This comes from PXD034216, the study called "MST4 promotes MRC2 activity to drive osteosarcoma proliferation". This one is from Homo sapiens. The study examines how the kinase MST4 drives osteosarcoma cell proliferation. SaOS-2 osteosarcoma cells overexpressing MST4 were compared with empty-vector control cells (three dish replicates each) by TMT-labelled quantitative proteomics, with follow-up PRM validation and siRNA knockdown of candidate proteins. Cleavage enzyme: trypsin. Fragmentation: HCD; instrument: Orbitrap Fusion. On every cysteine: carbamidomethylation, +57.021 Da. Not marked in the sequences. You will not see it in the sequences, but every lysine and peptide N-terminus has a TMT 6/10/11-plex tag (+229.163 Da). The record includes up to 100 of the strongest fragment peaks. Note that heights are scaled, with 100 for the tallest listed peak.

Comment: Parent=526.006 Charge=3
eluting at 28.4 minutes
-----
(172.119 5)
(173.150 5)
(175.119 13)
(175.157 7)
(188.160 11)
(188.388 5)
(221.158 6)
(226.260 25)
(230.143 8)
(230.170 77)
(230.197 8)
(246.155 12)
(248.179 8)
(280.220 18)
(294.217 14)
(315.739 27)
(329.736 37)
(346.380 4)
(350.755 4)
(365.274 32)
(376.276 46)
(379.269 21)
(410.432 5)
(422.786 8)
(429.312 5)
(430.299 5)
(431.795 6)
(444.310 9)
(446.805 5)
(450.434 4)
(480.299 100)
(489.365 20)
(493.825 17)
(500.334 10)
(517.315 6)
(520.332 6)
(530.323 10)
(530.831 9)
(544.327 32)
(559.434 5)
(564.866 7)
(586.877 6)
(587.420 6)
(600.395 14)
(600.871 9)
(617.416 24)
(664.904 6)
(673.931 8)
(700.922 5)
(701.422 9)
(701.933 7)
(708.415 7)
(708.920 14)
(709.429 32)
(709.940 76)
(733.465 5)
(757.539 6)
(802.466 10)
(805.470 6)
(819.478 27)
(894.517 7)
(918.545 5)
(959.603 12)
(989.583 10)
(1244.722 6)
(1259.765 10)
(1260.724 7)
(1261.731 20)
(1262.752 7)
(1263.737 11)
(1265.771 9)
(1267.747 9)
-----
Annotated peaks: 376.28 [y1+ +K], 489.37 [y2+ +L], 617.42 [y3+ +Q], 819.48 [y5+ +SD], 918.55 [y6+ +V], 989.58 [y7+ +A], 587.42 [b1+ +K], 294.22 [b1++], 329.74 [b2++ +A], 757.54 [b3+ +V], 379.27 [b3++], 422.79 [b4++ +S], 959.60 [b5+ +D], 480.30 [b5++], 544.33 [b6++ +Q], 600.87 [b7++ +L], 600.40 [y3-NH3+], 559.43 [a1+], 520.33 [prec-NH3+++], 230.17 [tag ion]
Putative IDs:
* KAVSDQLK [99%]
Formula: C62[13C]12H129N14[15N]3O19; Monoisotopic mass: 1574.9964 Da; Cleavages seen: 7 of 7; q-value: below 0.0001; Protein: Helicase-like transcription factor (HLTF, Q14527); Residues: 158-165; Species: Homo sapiens; Precursor neutral mass: 1574.996 Da